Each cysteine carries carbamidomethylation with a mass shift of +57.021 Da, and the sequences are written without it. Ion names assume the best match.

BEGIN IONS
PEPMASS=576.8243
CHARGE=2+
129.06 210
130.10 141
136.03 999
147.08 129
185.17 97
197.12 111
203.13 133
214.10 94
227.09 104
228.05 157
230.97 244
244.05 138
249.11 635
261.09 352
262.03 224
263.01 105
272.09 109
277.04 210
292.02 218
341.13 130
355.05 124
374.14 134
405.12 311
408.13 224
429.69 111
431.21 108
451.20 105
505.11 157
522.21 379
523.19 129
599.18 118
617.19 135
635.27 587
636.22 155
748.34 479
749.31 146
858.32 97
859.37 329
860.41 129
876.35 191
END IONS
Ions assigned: 136.03 is imm Y; 249.11 is a2+; 635.27 is y5+; 748.34 is y6+; 522.21 is y4+; 261.09 is y2+; 859.37 is y7-NH3+; 405.12 is b3+; 408.13 is y3+; 129.06 is y1-H2O+; 277.04 is b2+; 876.35 is y7+; 505.11 is y4-NH3+; 636.22 is y5+ 13C; 749.31 is y6+ 13C; 244.05 is y2-NH3+; 147.08 is y1+; 860.41 is y7-NH3+ 13C; 523.19 is y4+ 13C
Leading candidate: LYQILNFNK
Chance of being right: 99%
Runners-up: none
Formula: C55H85N13O14
Calculated mass: 1151.6339 Da
Intensity explained: 68%

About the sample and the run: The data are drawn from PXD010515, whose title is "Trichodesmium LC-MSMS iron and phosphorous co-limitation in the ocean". The specimen is from Trichodesmium erythraeum IMS101. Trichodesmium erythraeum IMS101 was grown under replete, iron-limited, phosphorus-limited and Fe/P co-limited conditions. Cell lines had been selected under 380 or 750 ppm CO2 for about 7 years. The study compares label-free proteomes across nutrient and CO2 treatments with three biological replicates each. The sample: strain: IMS101. Protease: trypsin. Which instrument? Orbitrap Fusion. Fragments were measured at unit resolution, so match them within 0.5 m/z.